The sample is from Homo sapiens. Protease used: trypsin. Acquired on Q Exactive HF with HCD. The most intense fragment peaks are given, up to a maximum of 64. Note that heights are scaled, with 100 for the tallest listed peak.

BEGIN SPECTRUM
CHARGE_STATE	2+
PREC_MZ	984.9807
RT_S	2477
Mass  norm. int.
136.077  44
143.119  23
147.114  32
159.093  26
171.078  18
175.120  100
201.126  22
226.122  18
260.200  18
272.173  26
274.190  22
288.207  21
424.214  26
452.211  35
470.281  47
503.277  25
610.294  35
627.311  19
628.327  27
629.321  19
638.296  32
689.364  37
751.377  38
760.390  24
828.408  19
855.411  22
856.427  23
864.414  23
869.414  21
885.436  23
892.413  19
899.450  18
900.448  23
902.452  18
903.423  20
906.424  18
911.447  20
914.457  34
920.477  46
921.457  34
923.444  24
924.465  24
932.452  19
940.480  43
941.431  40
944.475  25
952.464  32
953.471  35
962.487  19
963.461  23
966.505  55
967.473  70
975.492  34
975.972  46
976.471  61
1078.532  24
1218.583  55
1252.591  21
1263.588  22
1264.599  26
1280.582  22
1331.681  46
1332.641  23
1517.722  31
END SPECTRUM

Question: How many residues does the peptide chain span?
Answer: 17 residues in total.

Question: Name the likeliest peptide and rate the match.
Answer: WAGHWLGDNTAAWDQLK
Conf.: confident

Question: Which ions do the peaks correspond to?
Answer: 147.114 -> y1; 159.093 -> W immonium; 260.200 -> y2; 424.214 -> a4; 452.211 -> b4; 503.277 -> y4; 610.294 -> a5; 638.296 -> b5; 689.364 -> y5; 751.377 -> b6; 760.390 -> y6; 856.427 -> y15 2+; 903.423 -> b16-NH3 2+; 914.457 -> y8-H2O; 975.972 -> p-H2O 2+; 976.471 -> p-NH3 2+; 1218.583 -> y11; 1252.591 -> a12; 1280.582 -> b12; 1331.681 -> y12; 1517.722 -> y13